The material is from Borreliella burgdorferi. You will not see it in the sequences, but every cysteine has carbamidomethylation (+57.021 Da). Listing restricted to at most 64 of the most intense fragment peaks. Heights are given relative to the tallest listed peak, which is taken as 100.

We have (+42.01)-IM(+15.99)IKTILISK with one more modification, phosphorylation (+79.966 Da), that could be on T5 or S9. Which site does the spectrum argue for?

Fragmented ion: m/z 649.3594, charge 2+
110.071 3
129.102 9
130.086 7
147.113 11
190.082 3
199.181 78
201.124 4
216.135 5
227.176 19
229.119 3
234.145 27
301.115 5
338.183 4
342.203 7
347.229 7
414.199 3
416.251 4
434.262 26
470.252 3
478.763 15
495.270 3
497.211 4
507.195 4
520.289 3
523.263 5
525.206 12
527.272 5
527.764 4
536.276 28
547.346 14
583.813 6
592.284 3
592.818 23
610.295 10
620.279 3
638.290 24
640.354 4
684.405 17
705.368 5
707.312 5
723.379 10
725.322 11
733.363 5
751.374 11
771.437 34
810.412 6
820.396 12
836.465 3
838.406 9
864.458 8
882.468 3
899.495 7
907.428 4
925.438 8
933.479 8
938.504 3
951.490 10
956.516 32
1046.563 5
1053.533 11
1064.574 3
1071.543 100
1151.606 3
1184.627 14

A fit to y2 at 234.145, b5 at 725.322 and b7 at 951.490 is obtained with T5 and not with S9. The modification is assigned to T5: (+42.01)-IM(+15.99)IKT(+79.97)ILISK.

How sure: very likely
Peak identities:
y1-H2O	129.10
y1-NH3	130.09
y1	147.11
y2-H2O	216.14
y2	234.15
y3	347.23
prec-H2O^2	640.35
b5-H2O	707.31
b5	725.32
a6	810.41
b6-H2O	820.40
b6	838.41
b7-H2O	933.48
b7	951.49
b8-H2O	1046.56
b8	1064.57
b9	1151.61